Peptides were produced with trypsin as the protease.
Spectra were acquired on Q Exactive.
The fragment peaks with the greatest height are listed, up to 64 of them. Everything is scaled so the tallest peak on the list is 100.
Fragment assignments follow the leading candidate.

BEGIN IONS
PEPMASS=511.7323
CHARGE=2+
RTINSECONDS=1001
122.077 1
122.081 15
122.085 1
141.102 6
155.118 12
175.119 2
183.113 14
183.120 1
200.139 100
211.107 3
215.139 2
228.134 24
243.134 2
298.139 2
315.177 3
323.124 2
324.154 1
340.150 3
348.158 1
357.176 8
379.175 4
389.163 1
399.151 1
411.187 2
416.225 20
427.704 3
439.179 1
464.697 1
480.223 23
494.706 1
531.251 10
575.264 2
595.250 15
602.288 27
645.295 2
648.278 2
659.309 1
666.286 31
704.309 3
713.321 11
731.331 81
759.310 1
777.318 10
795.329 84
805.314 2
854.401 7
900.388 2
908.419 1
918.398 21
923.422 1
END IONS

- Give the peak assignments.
  175.119 [y1 +R] | 379.175 [y3 +GM[Oxidation]] | 480.223 [y4 +T] | 595.250 [y5 +D] | 666.286 [y6 +A] | 795.329 [y7 +E] | 908.419 [y8 +I] | 228.134 [b2 +NI] | 357.176 [b3 +E] | 315.177 [y3-CH4SO] | 416.225 [y4-CH4SO] | 531.251 [y5-CH4SO] | 602.288 [y6-CH4SO] | 648.278 [y6-H2O] | 731.331 [y7-CH4SO] | 777.318 [y7-H2O] | 389.163 [y7-H2O²⁺] | 211.107 [b2-NH3] | 340.150 [b3-NH3] | 411.187 [b4-NH3] | 200.139 [a2] | 215.139 [int. IE-CO] | 243.134 [int. IE]

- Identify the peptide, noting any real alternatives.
  NIEADTGM[Oxidation]R [99%]